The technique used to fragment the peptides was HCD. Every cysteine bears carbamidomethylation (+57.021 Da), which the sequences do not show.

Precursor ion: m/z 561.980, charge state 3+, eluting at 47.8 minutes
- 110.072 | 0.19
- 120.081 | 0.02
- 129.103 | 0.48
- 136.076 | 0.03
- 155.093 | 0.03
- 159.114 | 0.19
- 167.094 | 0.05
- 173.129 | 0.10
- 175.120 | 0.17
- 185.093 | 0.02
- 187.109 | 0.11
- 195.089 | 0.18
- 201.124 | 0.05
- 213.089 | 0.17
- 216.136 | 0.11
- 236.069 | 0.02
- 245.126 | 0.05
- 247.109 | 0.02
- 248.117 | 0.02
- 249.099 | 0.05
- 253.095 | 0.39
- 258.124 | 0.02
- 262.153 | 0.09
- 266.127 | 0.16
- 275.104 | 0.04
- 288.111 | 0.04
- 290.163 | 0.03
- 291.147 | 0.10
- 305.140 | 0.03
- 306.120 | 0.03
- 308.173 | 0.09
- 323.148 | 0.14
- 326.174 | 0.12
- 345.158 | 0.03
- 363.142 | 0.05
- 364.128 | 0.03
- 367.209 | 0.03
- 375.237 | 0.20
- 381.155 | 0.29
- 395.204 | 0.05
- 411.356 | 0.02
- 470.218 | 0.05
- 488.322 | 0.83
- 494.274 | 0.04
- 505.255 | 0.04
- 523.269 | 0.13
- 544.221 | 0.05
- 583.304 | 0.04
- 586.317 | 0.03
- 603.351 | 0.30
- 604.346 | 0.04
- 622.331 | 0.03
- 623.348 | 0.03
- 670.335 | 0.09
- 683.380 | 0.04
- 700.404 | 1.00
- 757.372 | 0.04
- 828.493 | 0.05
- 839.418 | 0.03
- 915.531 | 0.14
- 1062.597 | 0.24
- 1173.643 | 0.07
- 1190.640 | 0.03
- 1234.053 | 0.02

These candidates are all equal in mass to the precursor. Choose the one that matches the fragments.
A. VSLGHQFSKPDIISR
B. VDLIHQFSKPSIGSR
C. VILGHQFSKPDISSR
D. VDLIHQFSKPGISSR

Choice A (VSLGHQFSKPDIISR). Matched b and y ions stand at 12 for A, 4 for B, 2 for C and 3 for D.

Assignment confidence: 99%
Marked peaks: 175.120 is y1+, 262.153 is y2+, 375.237 is y3+, 488.322 is y4+, 603.351 is y5+, 700.404 is y6+, 828.493 is y7+, 915.531 is y8+, 1062.597 is y9+, 187.109 is b2+, 494.274 is b5+, 622.331 is b6+, 245.126 is y2-NH3+, 586.317 is y5-NH3+, 683.380 is y6-NH3+, 1173.643 is y10-NH3+, 839.418 is b8-NH3+, 159.114 is a2+, 167.094 is int. GH-CO, 173.129 is int. SL-CO, 185.093 is int. PD-CO, 195.089 is int. GH, 201.124 is int. SL, 213.089 is int. PD, 216.136 is int. SK, 266.127 is int. HQ, 308.173 is int. LGH, 323.148 is int. GHQ, 326.174 is int. PDI, 395.204 is int. SLGH, 470.218 is int. GHQF, 110.072 is imm. H, 120.081 is imm. F